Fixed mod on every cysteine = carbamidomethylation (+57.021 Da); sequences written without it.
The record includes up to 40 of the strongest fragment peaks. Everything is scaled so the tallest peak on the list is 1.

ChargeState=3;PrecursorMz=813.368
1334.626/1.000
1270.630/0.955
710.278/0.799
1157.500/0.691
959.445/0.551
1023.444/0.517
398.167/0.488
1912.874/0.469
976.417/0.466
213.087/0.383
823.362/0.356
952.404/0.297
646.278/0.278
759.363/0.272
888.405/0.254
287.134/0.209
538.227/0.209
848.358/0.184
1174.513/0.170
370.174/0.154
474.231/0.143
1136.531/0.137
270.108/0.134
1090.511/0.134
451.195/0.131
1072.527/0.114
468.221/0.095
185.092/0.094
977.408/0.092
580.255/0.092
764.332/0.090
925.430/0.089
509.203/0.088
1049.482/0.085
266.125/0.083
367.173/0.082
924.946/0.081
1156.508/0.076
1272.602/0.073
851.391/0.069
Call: GAPDGQPDTHQPTIAEIGDSM[+15.9949]ER, very high
Modifications: oxidation on M21; Elemental formula: C99H156N30O40S; Monoisotopic mass: 2437.0816 Da; Share of listed intensity explained: 82%; Backbone bonds with an ion: 12 of 22; Order not shown by the fragments: G1-D4, P7-H10, P12-T13, G18-D19, M21-R23
Peaks accounted for: y3 = 451.195, y4 = 538.227, y6 = 710.278, y7 = 823.362, y8 = 952.404, y9 = 1023.444, y10 = 1136.531, y12 = 1334.626, y17 = 1912.874, y19 2+ = 1049.482, b5 = 398.167, b10 = 976.417, y2-NH3 = 287.134, y4-CH4SO = 474.231, y6-CH4SO = 646.278, y7-CH4SO = 759.363, y8-CH4SO = 888.405, y9-CH4SO = 959.445, y10-CH4SO = 1072.527, y12-CH4SO = 1270.630, b6-NH3 = 509.203, a5 = 370.174, int(PD-CO) = 185.092, int(PD) = 213.087, int(HQ) = 266.125, int(PDG) = 270.108, int(THQ) = 367.173

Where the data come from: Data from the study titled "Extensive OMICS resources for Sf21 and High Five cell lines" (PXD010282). The study's record names Spodoptera frugiperda and Trichoplusia ni. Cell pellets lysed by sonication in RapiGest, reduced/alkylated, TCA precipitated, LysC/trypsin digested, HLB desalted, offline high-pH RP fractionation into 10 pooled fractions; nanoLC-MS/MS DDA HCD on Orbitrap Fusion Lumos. Experimental condition: strain: High Five; material: cells; extract: tryptic peptides, high pH reversed-phase prefractionated; method: MaxQuant Andromeda peak list, HCD FTMS. The enzyme used for digestion was trypsin. Note that fragments of known charge are reported as if singly charged.